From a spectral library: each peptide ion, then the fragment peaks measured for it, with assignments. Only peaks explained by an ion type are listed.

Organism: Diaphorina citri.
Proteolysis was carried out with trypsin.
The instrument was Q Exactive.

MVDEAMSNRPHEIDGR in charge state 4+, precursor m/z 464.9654
175.119	23	y1
203.120	56	a2
232.140	100	y2
316.112	12	int. DEA
347.165	9	y3
460.249	10	y4
547.277	13	y9++
590.796	58	y10++
647.814	9	y11-NH3++
656.311	49	y11++
691.830	49	y12++
756.356	17	y13++
813.875	28	y14++
823.408	18	y7
Certainty: firm